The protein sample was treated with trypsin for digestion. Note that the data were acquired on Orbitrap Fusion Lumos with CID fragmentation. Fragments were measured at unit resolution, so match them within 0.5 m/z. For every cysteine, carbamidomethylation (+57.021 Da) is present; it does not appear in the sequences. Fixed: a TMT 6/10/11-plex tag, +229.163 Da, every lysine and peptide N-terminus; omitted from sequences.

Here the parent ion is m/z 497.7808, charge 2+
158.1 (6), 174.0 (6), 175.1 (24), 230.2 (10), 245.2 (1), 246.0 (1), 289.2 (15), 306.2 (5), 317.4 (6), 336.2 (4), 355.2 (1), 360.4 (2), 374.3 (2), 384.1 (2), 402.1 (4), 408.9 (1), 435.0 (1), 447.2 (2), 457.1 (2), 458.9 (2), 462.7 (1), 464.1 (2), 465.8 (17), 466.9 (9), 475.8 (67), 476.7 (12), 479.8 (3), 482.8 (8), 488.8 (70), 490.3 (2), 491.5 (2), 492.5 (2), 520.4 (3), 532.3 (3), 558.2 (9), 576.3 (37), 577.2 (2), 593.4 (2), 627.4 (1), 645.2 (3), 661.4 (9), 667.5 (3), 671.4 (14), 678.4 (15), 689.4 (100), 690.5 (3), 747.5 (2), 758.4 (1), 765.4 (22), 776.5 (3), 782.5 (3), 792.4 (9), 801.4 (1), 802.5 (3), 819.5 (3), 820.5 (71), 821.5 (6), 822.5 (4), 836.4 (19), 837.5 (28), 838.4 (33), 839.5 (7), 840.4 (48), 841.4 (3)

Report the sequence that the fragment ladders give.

The precursor, m/z 497.7808 with charge state 2+, has neutral mass 993.547 Da.

The y series goes from the C-terminus, and its starting value is water plus a proton (19.018):
y1 175.1: +156.1 = R
y2 306.2: +131.1 = M
y4 520.4: +214.2 = a gap that fits D + V, or L/I + T (order open)
y6 678.4: +158.0 = a gap that fits A + S, or G + T (order open)
Last y -> MH+ (whole peptide): 316.2 = S with the terminal +229.16

Starting from a proton (1.007), the b series reads from the N-terminus:
b1 317.4: +316.4 = S with the terminal +229.16
b2 374.3: +56.9 = G
b4 576.3: +202.0 = a gap that fits A + M, or D + S, or T + T (order open)
b5 689.4: +113.1 = L/I
b6 820.5: +131.1 = M
Step from the final b ion to the whole peptide (MH+ - H2O): 156.0 = R

Given the precursor mass, the b ion at 374.3 and the y ion at 520.4 break bonds that are 100.9 apart: T
Given the precursor mass, the b ion at 576.3 and the y ion at 520.4 break bonds that are 101.1 apart: T

Peptide matched to the spectrum: SGTTLMR, computed mass 993.548 Da. The mass differences alone cannot distinguish L from I.

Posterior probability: 98%
Peak labels: [(158.1, "y1-NH3"), (175.1, "y1"), (289.2, "y2-NH3 or a1"), (306.2, "y2"), (317.4, "b1"), (374.3, "b2"), (488.8, "prec-H2O²⁺"), (520.4, "y4"), (576.3, "b4"), (577.2, "b4+i"), (661.4, "y6-NH3 or a5"), (671.4, "b5-H2O"), (678.4, "y6"), (689.4, "b5"), (690.5, "b5+i"), (792.4, "a6"), (802.5, "b6-H2O"), (820.5, "b6"), (821.5, "b6+i")]